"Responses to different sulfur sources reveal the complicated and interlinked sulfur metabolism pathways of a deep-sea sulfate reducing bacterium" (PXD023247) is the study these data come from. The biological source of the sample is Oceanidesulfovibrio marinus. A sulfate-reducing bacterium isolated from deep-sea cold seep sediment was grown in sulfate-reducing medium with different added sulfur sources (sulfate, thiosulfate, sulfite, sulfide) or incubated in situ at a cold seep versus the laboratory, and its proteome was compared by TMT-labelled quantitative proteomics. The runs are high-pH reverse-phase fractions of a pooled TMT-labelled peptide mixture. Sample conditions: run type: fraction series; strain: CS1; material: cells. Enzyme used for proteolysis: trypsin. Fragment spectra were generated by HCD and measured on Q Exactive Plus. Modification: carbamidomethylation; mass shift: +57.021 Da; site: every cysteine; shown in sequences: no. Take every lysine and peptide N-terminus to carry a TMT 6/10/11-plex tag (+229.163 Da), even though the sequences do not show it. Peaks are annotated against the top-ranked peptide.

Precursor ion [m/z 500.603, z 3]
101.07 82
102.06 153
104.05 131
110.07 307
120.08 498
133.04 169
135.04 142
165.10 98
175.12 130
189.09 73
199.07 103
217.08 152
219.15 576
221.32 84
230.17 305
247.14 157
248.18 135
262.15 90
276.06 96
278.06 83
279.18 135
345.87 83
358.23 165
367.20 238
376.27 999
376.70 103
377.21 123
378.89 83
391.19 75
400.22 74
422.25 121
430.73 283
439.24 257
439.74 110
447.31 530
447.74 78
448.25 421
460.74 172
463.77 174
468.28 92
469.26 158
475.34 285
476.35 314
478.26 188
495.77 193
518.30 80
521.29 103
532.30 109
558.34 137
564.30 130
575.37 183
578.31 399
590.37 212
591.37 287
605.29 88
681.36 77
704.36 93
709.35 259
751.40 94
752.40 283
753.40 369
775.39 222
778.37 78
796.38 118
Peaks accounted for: 101.07 immonium Q, 102.06 immonium E, 104.05 immonium M, 230.17 cleaved tag, 358.23 b1, 376.27 y1, 447.31 y2, 521.29 b2, 558.34 y3-NH3, 575.37 y3, 578.31 b3, 681.36 a4, 709.35 b4, 778.37 b5-H2O, 796.38 b5
Proposed peptides:
#1 QYGMSEQAK (0.99)
Formula: C59[13C]8H108N14[15N]2O20S | Share of listed intensity explained: 30% | Cleavages seen: 8 of 8 | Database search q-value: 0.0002 | Measured neutral mass: 1498.787 Da